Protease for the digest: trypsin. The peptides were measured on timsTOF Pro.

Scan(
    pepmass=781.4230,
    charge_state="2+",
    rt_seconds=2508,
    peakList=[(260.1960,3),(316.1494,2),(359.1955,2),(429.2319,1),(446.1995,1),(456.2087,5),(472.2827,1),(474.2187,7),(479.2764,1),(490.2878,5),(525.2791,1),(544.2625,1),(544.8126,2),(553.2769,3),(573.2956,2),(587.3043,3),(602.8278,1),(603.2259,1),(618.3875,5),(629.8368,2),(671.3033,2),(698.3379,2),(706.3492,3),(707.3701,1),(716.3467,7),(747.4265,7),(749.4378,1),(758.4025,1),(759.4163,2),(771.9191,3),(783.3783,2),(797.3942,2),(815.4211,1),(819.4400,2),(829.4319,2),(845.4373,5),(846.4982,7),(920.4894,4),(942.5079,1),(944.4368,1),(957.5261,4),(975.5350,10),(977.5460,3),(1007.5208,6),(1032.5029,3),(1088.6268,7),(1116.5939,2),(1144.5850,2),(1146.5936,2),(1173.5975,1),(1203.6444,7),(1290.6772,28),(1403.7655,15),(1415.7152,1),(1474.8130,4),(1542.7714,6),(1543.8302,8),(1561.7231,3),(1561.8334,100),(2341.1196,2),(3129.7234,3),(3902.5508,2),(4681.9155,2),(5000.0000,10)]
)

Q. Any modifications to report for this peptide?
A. No.

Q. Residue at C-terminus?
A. That is lysine (K).

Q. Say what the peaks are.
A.
260.1960 → y2
316.1494 → internal ISD
359.1955 → b4
429.2319 → internal ISDI
456.2087 → b5-H2O
472.2827 → y4-H2O
474.2187 → b5
490.2878 → y4
544.8126 → y9++
587.3043 → b6
618.3875 → y5
698.3379 → b7-H2O
716.3467 → b7
747.4265 → y6
797.3942 → b8-H2O
815.4211 → b8
846.4982 → y7
957.5261 → y8-H2O
975.5350 → y8
1088.6268 → y9
1173.5975 → b11
1203.6444 → y10
1290.6772 → y11
1403.7655 → y12
1415.7152 → b13
1474.8130 → y13
1561.8334 → prec

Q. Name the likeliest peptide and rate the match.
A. SAISDIEVEKTELK (99%)

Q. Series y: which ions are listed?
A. y2, y4, y5, y6, y7, y8, y9, y10, y11, y12 and y13.

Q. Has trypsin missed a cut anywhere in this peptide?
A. missed=1; after K10.

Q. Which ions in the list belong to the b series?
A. b4, b5, b6, b7, b8, b11 and b13.